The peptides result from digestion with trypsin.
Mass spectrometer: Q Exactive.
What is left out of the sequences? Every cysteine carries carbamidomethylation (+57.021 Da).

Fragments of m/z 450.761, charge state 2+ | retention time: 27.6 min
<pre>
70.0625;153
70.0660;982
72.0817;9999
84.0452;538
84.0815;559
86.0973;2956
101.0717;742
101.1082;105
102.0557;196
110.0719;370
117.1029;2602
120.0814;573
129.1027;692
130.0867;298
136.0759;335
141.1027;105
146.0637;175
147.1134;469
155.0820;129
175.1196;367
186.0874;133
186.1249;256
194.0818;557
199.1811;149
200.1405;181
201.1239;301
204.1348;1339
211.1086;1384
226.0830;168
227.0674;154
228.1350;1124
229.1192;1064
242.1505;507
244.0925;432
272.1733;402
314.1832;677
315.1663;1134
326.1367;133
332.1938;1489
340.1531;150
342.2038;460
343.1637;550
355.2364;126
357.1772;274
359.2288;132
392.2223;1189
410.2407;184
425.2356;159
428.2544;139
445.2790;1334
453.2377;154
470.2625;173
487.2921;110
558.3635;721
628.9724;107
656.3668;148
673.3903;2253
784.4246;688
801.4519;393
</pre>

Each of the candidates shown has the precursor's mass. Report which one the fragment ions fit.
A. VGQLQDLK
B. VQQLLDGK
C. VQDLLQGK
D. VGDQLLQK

Answer C: VQDLLQGK. Matches (b and y ions) = 2 for A, 5 for B, 9 for C and 2 for D.

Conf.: almost certain
Assignments:
72.0817	V immonium
84.0452	Q-NH3 immonium
84.0815	K-NH3 immonium
86.0973	L/I immonium
101.0717	Q immonium
101.1082	K immonium
129.1027	y_1-H2O
130.0867	y_1-NH3
147.1134	y_1
186.0874	int(QG)
186.1249	y_2-H2O
200.1405	a_2
201.1239	int(DL-CO)
204.1348	y_2
211.1086	b_2-NH3
228.1350	b_2
229.1192	int(DL)
242.1505	int(LQ)
244.0925	int(QD)
314.1832	y_3-H2O
315.1663	a_3
326.1367	b_3-NH3
332.1938	y_3
342.2038	int(DLL)
343.1637	b_3
355.2364	int(LLQ)
357.1772	int(QDL)
392.2223	y_7-H2O++
428.2544	y_4-NH3
445.2790	y_4
470.2625	int(QDLL)
558.3635	y_5
656.3668	y_6-NH3
673.3903	y_6
784.4246	y_7-NH3
801.4519	y_7